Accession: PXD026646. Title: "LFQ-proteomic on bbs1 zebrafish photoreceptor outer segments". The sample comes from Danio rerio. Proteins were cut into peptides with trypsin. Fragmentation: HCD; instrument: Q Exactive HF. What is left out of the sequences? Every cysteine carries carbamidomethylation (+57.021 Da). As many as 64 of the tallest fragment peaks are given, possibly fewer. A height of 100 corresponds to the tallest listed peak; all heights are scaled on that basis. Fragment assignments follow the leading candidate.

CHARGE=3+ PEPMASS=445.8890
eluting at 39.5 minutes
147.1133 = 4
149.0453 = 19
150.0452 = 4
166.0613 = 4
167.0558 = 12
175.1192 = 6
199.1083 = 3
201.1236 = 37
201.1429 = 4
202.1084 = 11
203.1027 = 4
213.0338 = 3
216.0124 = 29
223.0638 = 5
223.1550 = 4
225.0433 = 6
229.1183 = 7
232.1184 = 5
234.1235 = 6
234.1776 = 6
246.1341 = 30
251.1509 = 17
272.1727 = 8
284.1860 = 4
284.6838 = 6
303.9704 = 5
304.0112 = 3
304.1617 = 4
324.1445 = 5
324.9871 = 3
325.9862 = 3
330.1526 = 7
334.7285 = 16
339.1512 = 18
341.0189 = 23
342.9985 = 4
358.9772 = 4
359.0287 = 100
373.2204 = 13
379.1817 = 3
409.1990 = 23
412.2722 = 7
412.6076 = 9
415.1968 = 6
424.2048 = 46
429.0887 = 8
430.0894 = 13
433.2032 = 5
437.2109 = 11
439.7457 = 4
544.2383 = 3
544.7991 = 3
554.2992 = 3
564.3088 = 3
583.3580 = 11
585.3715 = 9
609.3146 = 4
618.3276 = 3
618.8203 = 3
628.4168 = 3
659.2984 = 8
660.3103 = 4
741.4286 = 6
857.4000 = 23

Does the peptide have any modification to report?
None to report.

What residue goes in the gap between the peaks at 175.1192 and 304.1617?
The gap comes to 129.0425. The residue that fits is glutamate (E), residue mass 129.0426.

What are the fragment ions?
{"175.1192": "y1", "304.1617": "y2", "433.2032": "y3", "659.2984": "y5", "330.1526": "y5++", "857.4000": "y7", "229.1183": "b2", "415.1968": "y3-H2O", "544.2383": "y4-H2O", "201.1236": "a2"}

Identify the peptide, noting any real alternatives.
DLLHPTPEEER
Conf.: 0.99

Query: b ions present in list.
b2.

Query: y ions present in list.
y1, y2, y3, y5 and y7.

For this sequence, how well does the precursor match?
That is an error of -1.1 ppm, since the calculated m/z is 445.8895.

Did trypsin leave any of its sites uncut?
No missed sites.